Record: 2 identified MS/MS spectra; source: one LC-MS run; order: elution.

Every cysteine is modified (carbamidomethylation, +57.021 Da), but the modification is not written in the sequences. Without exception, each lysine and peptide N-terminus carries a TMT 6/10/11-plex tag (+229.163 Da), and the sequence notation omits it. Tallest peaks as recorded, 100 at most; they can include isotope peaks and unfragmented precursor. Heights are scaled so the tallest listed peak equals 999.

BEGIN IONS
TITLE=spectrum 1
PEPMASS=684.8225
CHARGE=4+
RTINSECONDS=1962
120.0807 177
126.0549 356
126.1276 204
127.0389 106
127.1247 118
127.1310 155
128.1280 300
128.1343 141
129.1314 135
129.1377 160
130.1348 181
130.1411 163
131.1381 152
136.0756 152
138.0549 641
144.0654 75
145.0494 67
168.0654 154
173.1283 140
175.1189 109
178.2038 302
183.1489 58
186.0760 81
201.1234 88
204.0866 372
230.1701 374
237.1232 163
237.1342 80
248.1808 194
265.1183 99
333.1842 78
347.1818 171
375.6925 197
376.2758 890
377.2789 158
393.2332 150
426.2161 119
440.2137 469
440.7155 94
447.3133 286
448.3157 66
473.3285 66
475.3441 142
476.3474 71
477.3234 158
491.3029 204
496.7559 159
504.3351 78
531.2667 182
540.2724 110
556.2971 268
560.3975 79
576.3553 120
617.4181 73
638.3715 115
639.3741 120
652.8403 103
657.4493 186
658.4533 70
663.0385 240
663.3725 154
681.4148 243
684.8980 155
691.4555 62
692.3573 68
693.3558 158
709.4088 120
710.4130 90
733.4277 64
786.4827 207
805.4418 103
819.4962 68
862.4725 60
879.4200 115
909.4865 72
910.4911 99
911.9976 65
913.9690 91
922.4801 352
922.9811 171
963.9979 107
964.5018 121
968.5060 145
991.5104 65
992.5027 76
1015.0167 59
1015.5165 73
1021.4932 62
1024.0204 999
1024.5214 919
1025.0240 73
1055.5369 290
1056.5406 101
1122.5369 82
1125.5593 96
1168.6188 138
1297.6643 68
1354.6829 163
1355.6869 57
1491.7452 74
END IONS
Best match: YYHGELSYLN[Glycan:HexNAc2Hex3]VTR (0.90)
Peaks accounted for: 126.1276 -> tag reporter; 127.1247 -> tag reporter; 127.1310 -> tag reporter; 128.1280 -> tag reporter; 128.1343 -> tag reporter; 129.1314 -> tag reporter; 129.1377 -> tag reporter; 130.1348 -> tag reporter; 130.1411 -> tag reporter; 131.1381 -> tag reporter; 136.0756 -> Y immonium; 138.0549 -> ox HexNAc fragment; 144.0654 -> ox HexNAc fragment; 168.0654 -> ox HexNAc-2H2O; 175.1189 -> y(1); 186.0760 -> ox HexNAc-H2O; 204.0866 -> ox HexNAc; 230.1701 -> intact tag; 347.1818 -> b(3)²⁺; 375.6925 -> b(4)²⁺; 393.2332 -> b(1); 440.2137 -> b(5)²⁺; 440.7155 -> b(5)²⁺ iso1; 496.7559 -> b(6)²⁺; 531.2667 -> b(7)-H2O²⁺; 540.2724 -> b(7)²⁺; 556.2971 -> b(2); 693.3558 -> b(3); 879.4200 -> b(5); 922.4801 -> Y0²⁺; 922.9811 -> Y0²⁺ iso1; 992.5027 -> b(6); 1024.0204 -> Y1²⁺; 1024.5214 -> Y1²⁺ iso1; 1025.0240 -> Y1²⁺ iso2; 1125.5593 -> Y2²⁺

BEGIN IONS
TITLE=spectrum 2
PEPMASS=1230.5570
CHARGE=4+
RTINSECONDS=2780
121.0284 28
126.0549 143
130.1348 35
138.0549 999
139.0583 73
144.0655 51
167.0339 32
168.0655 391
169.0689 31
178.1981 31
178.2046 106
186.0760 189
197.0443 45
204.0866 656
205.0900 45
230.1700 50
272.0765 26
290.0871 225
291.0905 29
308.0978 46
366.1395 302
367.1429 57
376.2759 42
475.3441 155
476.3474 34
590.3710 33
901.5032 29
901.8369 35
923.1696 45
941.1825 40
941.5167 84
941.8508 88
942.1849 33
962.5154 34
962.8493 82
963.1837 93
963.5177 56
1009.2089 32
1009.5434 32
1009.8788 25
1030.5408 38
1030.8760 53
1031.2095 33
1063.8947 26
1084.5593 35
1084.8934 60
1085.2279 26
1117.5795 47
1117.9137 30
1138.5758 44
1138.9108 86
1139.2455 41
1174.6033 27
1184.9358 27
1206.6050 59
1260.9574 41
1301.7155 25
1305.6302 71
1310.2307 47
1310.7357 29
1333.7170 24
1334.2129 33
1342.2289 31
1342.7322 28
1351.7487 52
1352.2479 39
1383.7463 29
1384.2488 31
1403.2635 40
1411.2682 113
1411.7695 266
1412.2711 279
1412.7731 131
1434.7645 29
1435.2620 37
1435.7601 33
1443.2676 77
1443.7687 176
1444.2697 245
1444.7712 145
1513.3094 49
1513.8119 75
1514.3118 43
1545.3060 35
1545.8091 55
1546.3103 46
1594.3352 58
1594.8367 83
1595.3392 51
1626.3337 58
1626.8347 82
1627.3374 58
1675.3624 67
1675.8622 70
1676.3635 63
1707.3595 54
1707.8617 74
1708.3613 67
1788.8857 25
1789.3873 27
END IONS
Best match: IN[Glycan:HexNAc4Hex5NeuGc2]VSYTGERPSSNM[Oxidation]VIVDVK (0.90)
Peaks accounted for: 130.1348 -> tag reporter; 138.0549 -> ox HexNAc fragment; 139.0583 -> ox HexNAc fragment iso1; 144.0655 -> ox HexNAc fragment; 168.0655 -> ox HexNAc-2H2O; 169.0689 -> ox HexNAc-2H2O iso1; 186.0760 -> ox HexNAc-H2O; 204.0866 -> ox HexNAc; 205.0900 -> ox HexNAc iso1; 230.1700 -> intact tag; 290.0871 -> ox NeuGc-H2O; 291.0905 -> ox NeuGc-H2O iso1; 308.0978 -> ox NeuGc; 366.1395 -> ox HexHexNAc; 367.1429 -> ox HexHexNAc iso1; 376.2759 -> y(1); 475.3441 -> y(2); 476.3474 -> y(2) iso1; 590.3710 -> y(3); 962.5154 -> Y1³⁺; 962.8493 -> Y1³⁺ iso1; 963.1837 -> Y1³⁺ iso2; 963.5177 -> Y1³⁺ iso3; 1443.2676 -> Y1²⁺; 1443.7687 -> Y1²⁺ iso1; 1444.2697 -> Y1²⁺ iso2; 1444.7712 -> Y1²⁺ iso3

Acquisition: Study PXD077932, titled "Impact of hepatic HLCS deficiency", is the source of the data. This sample is of Mus musculus origin. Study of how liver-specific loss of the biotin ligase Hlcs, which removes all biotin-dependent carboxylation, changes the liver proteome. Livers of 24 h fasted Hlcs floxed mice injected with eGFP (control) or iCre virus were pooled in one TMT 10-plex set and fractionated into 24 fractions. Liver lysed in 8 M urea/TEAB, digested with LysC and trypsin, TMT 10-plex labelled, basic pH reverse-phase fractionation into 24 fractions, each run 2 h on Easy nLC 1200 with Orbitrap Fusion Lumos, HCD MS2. Recorded for this sample: run type: fraction series; material: liver; genotype: Hlcs floxed; time: 24 h fasted; tmt mix: eGFP-injected control and iCre-injected Hlcs liver knockout; fraction: 1. Enzyme used for proteolysis: trypsin. The instrument was Orbitrap Fusion Lumos, and the fragmentation method was HCD.